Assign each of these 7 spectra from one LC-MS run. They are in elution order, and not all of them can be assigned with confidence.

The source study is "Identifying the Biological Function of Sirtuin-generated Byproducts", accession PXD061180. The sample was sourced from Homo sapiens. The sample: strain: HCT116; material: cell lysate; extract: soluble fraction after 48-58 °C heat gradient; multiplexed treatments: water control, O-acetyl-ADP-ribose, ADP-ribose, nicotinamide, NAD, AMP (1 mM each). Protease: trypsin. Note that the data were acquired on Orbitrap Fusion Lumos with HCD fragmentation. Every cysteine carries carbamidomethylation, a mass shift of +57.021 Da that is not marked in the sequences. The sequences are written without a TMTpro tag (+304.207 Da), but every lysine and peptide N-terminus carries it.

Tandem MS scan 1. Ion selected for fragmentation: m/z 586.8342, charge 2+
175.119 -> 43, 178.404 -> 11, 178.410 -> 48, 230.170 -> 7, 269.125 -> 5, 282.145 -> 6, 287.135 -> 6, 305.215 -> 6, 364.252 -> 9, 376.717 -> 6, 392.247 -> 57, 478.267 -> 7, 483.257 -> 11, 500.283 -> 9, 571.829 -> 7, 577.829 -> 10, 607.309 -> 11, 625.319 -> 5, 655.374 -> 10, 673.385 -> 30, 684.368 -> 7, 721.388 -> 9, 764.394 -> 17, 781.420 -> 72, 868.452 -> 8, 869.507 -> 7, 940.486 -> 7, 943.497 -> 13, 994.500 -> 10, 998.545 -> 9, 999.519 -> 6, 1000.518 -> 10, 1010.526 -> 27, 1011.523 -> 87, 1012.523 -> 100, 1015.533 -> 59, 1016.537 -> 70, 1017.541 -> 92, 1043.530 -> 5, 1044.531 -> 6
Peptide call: SPPSPVER
P(correct): 85%
Modified residues: only the fixed ones
Labelled peaks:
175.119 → y1
282.145 → int(PPS)
287.135 → y2-NH3
305.215 → cleaved tag
364.252 → a1
392.247 → b1
478.267 → int(PPSPV)
483.257 → y4-NH3
500.283 → y4
577.829 → precursor-H2O++
607.309 → int(PPSPVE)
655.374 → b4-H2O
673.385 → b4
684.368 → y6
764.394 → y7-NH3
781.420 → y7
869.507 → b6
998.545 → b7

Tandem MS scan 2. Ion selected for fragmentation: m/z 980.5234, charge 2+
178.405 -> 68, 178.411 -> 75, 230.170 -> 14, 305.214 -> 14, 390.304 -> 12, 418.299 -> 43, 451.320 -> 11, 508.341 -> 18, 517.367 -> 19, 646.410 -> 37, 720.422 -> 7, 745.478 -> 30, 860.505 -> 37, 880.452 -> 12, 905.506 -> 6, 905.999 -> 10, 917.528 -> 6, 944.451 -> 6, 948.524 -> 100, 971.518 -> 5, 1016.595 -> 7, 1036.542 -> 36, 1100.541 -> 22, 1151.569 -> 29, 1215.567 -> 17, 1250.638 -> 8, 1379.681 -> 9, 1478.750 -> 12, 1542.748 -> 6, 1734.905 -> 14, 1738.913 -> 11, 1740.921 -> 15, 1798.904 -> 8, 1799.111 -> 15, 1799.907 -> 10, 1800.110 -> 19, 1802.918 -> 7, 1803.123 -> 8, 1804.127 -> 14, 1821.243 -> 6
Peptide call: ILDVDWCTSDK
P(correct): 65%
Labelled peaks:
305.214 → cleaved tag
390.304 → a1
418.299 → b1
451.320 → y1
646.410 → b3
745.478 → b4
860.505 → b5
971.518 → precursor-H2O++
1100.541 → y6
1215.567 → y7
1542.748 → y10

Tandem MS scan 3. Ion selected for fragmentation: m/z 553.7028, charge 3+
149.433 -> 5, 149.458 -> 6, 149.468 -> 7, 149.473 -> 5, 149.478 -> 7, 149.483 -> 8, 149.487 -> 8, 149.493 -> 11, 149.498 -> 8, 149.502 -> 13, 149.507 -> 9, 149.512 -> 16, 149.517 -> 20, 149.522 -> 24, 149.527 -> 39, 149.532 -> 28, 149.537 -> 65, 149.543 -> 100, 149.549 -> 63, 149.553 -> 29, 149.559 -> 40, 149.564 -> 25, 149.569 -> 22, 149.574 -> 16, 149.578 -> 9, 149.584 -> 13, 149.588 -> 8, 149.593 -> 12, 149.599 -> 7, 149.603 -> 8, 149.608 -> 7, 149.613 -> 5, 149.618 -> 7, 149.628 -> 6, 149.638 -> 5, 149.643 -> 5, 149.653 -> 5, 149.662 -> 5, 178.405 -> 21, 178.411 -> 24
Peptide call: no reliable match

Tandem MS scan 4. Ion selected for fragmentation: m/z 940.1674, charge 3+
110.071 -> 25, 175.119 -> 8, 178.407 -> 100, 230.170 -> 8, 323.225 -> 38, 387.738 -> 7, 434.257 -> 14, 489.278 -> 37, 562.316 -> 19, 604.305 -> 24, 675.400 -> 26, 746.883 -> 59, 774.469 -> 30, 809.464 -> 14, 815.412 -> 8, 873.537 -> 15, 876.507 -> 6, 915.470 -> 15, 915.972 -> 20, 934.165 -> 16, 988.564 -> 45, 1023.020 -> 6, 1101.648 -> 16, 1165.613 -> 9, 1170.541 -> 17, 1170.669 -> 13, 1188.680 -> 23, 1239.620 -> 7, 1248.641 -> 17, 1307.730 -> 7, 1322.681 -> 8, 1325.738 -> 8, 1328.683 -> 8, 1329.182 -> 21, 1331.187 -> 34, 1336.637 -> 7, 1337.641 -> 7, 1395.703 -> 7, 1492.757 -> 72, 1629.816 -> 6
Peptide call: no peptide assigned

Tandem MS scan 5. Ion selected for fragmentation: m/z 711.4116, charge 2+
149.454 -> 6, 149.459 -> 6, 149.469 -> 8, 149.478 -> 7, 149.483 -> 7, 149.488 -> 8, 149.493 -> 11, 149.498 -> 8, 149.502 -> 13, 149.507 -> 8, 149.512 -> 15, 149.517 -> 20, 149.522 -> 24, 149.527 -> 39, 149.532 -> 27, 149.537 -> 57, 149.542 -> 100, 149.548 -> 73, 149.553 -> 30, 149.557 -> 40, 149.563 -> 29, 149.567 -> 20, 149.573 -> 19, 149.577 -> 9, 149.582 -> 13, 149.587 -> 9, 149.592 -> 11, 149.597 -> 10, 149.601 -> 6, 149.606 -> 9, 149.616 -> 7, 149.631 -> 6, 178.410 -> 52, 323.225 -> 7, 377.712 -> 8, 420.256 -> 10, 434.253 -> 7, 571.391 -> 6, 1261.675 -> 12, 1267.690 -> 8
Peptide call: unassigned

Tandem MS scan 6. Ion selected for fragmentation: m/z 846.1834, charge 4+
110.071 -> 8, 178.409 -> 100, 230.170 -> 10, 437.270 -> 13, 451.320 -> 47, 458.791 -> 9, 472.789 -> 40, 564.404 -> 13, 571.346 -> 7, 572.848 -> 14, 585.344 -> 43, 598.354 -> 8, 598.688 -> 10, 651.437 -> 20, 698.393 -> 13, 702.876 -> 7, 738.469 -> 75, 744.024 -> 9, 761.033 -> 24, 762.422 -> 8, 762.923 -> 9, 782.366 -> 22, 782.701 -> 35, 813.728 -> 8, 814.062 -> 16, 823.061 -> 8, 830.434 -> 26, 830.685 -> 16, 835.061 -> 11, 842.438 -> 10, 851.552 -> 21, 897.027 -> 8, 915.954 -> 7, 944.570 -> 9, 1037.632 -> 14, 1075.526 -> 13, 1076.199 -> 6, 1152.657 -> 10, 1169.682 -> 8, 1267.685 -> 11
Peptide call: unidentified

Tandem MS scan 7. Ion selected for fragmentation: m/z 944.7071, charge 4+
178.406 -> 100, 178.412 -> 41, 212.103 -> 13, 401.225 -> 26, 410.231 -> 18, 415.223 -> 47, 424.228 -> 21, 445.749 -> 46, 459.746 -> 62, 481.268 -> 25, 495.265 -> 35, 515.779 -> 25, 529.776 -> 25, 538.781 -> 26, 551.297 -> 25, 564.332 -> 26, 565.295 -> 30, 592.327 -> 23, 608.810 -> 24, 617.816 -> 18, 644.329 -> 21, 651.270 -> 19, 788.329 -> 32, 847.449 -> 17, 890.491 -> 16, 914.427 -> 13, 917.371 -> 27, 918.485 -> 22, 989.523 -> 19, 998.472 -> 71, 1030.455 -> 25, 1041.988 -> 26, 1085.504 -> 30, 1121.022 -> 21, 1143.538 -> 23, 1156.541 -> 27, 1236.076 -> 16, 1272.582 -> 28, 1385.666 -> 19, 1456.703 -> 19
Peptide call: unknown